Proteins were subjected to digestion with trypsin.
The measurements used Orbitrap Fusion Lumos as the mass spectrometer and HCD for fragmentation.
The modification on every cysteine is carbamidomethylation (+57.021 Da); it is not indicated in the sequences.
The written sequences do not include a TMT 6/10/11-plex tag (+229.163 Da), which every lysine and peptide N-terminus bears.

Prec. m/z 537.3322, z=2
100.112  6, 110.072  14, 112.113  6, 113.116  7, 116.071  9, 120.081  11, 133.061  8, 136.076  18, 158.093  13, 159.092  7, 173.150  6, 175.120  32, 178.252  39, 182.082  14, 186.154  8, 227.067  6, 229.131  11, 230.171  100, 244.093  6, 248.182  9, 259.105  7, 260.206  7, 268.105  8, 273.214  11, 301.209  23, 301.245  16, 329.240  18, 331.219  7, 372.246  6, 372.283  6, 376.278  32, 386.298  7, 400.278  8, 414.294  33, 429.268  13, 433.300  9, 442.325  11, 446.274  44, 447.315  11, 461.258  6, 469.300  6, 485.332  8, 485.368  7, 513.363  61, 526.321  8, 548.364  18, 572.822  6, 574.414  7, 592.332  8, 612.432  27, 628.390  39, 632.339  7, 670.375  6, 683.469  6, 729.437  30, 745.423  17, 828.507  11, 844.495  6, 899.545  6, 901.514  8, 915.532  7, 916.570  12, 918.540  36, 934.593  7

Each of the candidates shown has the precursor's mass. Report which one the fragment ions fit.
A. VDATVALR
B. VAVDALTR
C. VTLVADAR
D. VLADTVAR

VLADTVAR, labeled D. Counting the matched b and y ions gives 4 for A, 5 for B, 5 for C and 11 for D.

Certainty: confident, 99%
Fragment assignments:
- 230.171: cleaved tag
- 513.363: b3
- 446.274: y4
- 628.390: b4
- 175.120: y1
- 729.437: b5
- 329.240: b1
- 745.423: y7
- 301.245: a1
- 158.093: y1-NH3
- 828.507: b6
- 442.325: b2
- 229.131: y2-NH3
- 632.339: y6
- 485.368: a3
- 899.545: b7